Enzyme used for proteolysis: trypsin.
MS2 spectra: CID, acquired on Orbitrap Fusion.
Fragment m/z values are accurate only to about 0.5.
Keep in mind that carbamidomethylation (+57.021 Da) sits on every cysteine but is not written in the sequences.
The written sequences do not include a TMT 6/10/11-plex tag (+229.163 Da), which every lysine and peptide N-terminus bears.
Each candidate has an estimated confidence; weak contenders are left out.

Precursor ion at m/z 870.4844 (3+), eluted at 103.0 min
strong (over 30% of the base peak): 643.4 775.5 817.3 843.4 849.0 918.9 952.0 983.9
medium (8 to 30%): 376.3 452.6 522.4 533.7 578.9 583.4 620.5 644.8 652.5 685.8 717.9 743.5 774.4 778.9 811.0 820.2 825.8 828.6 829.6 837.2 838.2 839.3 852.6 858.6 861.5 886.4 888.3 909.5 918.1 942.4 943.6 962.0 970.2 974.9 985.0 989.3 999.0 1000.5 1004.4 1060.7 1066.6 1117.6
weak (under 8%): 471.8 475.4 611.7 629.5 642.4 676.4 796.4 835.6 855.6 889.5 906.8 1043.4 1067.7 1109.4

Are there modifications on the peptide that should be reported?
Yes, it bears oxidation on M8.

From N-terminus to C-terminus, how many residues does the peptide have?
18 residues in total.

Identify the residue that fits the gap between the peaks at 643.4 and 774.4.
They sit 131.0 apart, and that matches methionine (M) (residue mass 131.0).

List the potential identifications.
KGQAVTLM[Oxidation]MDATNMPAVK (probable, 90%); KGQAVTLMM[Oxidation]DATNMPAVK (unlikely, 10%)
The site of the modification is ambiguous.

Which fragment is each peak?
376.3 = y1, 475.4 = y2, 643.4 = y4, 774.4 = y5, 888.3 = y6, 1060.7 = y8, 843.4 = b4, 942.4 = b5, 471.8 = b5++, 522.4 = b6++, 578.9 = b7++, 652.5 = b8++, 717.9 = b9++, 775.5 = b10++, 811.0 = b11++, 861.5 = b12++, 918.9 = b13++, 1117.6 = b17++, 852.6 = b12-H2O++, 983.9 = b14++ or y16++

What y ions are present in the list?
y1, y2, y4, y5, y6 and y8.